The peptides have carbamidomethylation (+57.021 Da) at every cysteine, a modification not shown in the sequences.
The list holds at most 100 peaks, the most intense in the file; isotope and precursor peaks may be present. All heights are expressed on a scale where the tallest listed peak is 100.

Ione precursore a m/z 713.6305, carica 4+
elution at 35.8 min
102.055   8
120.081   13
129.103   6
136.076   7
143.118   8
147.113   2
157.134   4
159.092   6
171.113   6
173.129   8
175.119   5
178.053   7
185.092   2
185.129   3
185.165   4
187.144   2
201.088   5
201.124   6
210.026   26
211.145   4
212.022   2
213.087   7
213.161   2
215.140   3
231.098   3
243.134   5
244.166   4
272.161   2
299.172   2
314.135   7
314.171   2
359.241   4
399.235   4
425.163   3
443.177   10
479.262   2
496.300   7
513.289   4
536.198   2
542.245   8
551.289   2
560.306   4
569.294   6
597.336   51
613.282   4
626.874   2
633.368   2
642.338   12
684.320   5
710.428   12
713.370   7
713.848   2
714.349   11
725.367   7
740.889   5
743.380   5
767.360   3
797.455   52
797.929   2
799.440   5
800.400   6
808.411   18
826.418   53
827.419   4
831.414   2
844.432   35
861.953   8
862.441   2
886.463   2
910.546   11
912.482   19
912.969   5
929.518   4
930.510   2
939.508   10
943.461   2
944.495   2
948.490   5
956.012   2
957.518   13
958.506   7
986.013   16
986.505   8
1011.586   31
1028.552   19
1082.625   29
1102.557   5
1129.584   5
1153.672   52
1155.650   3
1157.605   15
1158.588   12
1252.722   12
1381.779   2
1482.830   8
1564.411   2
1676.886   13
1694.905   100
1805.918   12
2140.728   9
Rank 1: RAVWETTLAEPDTEVAATISTLHALR [0.99]
Mass error: +1.9 ppm
Backbone bonds with an ion: 20 of 25
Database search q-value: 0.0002
Protein match: SRPBCC family protein (ACA1_320820, L8GUW6)
Position in protein: 70-95
Organism: Acanthamoeba castellanii
Neutral mass: 2850.493 Da
Fragment matches: y16 at 1694.905, b7-18 at 826.418, y11 at 1153.672, y7 at 797.455, b7 at 844.432, y9 at 1011.586, y10 at 1082.625, b9 at 1028.552, y17^2 at 912.482, b10 at 1157.605, y16-18 at 1676.886, b8 at 957.518, y17-18 at 1805.918, y6 at 710.428, b5 at 642.338, y12 at 1252.722, y8 at 910.546, b8-18 at 939.508, int(EPDT) at 443.177, int(AV-28) at 143.118, y14 at 1482.830, int(PDTEV) at 542.245, int(IS-28) at 173.129, E immonium at 102.055, int(PD) at 213.087, y4 at 496.300, b6-18 at 725.367, int(PDT) at 314.135, b14^2 at 800.400, int(IS) at 201.124, W immonium at 159.092, int(AV) at 171.113, y15^2 at 799.440, b6 at 743.380, int(AE) at 201.088, y1 at 175.119, int(PDTEVA) at 613.282, y7^2 at 399.235, a8 at 929.518, b4 at 513.289, y3 at 359.241, b7-18+i at 827.419, int(LA-28) at 157.134, int(TL) at 215.140, int(LA) at 185.129, int(ET) at 231.098, b8^2 at 479.262, y12^2 at 626.874, y13 at 1381.779, int(TL-28) at 187.144, int(PD-28) at 185.092, int(LAE) at 314.171

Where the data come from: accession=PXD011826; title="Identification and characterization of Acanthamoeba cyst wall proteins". The origin of the sample is Acanthamoeba castellanii str. Neff. Protein digestion was performed with trypsin.